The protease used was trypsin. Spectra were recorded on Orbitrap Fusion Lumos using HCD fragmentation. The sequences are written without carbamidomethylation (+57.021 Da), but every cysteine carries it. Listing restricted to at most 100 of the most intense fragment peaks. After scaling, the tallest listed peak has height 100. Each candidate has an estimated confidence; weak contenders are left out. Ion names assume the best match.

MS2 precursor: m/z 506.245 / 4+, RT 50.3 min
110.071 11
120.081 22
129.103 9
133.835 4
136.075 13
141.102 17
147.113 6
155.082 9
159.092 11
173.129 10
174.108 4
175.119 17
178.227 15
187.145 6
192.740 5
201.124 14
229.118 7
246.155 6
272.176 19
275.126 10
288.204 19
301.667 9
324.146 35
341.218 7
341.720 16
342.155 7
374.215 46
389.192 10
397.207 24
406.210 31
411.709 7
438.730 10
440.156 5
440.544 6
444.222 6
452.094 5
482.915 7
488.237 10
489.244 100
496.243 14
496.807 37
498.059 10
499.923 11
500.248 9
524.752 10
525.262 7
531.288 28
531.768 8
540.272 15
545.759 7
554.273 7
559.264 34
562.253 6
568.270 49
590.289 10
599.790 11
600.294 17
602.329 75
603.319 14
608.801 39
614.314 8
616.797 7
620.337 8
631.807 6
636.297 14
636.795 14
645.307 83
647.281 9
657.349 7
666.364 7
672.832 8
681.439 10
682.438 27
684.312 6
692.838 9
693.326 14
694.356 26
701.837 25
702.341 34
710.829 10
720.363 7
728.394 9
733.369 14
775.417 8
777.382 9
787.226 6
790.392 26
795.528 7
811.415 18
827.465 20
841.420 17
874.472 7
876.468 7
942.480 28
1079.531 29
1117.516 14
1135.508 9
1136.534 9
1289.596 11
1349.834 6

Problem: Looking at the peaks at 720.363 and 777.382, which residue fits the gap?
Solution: Between the peaks lies a gap of 57.019, matching glycine (G), for which the residue mass is 57.021.

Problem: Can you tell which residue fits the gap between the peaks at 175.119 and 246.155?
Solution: Gap of 71.036 observed, consistent with residue mass 71.037 for alanine (A).

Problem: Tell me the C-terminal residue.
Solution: R, arginine.

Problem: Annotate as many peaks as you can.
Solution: y1 at 175.12, y2 at 246.16, y3 at 374.22, y4 at 489.24, y5 at 602.33, y5 2+ at 301.67, y6 at 733.37, y7 at 790.39, y8 2+ at 444.22, b3 at 342.16, b6 at 720.36, b7 at 777.38, b7 2+ at 389.19, b8 2+ at 438.73, b9 2+ at 496.24, b10 2+ at 524.75, b11 2+ at 568.27, b12 2+ at 616.80, b13 at 1289.60, b13 2+ at 645.31, b14 2+ at 710.83, b3-H2O at 324.15, b6-H2O at 702.34, b11-H2O at 1117.52, b11-H2O 2+ at 559.26, b13-H2O 2+ at 636.30, b13-NH3 2+ at 636.80, internal PG at 155.08, internal LD-CO at 201.12, internal LD at 229.12, imm(H) at 110.07, imm(F) at 120.08

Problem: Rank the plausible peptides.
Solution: GFHQLHGVDGSPGMLDQAR [0.99]